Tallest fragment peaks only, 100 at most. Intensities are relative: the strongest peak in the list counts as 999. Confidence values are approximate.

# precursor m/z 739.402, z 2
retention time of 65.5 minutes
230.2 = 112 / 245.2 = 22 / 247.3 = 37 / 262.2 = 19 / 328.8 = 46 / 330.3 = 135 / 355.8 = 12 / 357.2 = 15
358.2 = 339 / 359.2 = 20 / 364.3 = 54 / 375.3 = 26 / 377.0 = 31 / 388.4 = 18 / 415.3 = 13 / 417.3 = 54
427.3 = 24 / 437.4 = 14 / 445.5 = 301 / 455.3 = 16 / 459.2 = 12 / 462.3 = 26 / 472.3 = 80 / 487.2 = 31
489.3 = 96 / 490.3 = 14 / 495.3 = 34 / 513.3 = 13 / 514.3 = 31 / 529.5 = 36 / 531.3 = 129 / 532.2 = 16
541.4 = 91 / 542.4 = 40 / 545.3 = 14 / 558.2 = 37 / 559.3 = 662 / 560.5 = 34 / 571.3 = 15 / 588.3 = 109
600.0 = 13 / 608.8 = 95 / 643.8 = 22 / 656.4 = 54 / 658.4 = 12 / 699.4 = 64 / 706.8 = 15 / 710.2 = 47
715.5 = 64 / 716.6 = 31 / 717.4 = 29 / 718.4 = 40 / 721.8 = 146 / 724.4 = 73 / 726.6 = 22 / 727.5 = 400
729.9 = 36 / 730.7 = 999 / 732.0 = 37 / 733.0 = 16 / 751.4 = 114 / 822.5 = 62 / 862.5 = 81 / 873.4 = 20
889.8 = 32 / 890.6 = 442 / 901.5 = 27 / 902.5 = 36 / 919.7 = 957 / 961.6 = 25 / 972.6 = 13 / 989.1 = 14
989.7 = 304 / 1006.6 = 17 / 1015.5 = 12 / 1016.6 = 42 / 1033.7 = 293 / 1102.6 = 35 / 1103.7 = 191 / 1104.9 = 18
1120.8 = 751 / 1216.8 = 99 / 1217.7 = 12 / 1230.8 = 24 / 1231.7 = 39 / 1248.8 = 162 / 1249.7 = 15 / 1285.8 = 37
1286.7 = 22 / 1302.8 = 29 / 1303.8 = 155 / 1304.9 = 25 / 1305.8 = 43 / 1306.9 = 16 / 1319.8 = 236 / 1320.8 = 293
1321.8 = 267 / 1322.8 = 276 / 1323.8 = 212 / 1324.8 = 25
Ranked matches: {"[TMT6plex]-QSNPAYVNLSR": 0.99}
PTMs: a TMT 6/10/11-plex tag on the N-terminus
Calculated monoisotopic mass: 1476.7888 Da
Explained intensity: 68%
Backbone bonds with an ion: 10 of 10
Protein match: HECT E3 ubiquitin ligase (PAPYR_1323, A0ABQ8UTH5)
Protein positions: 4928-4938
Protein's organism: Paratrimastix pyriformis
Measured neutral mass: 1476.789 Da
Order taken from the database: none
Explained peaks: y3 = 375.3 | y4 = 489.3 | y5 = 588.3 | y6 = 751.4 | y7 = 822.5 | y8 = 919.7 | y9 = 1033.7 | y10 = 1120.8 | b1 = 358.2 | b2 = 445.5 | b3 = 559.3 | b4 = 656.4 | b5 = 727.5 | b6 = 890.6 | b7 = 989.7 | b8 = 1103.7 | b9 = 1216.8 | b10 = 1303.8 | y2-NH3 = 245.2 | y4-NH3 = 472.3 | y9-NH3 = 1016.6 | y10-H2O = 1102.6 | b2-H2O = 427.3 | b3-H2O = 541.4 | b10-H2O = 1285.8 | a1 = 330.3 | a2 = 417.3 | a3 = 531.3 | precursor-H2O++ = 730.7 | b1 isotope = 359.2 | y4 isotope = 490.3 | b3 isotope = 560.5 | b9 isotope = 1217.7 | b10 isotope = 1304.9

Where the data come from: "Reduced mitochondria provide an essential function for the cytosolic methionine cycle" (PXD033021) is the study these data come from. The sample is from Paratrimastix pyriformis. Experimental condition: material: cells; tmt channels: differential centrifugation subcellular fractions (LOPIT). The digest was prepared with trypsin. MS instrument: Orbitrap Fusion | fragmentation: CID. The fragment scans are low resolution (about ±0.5 m/z).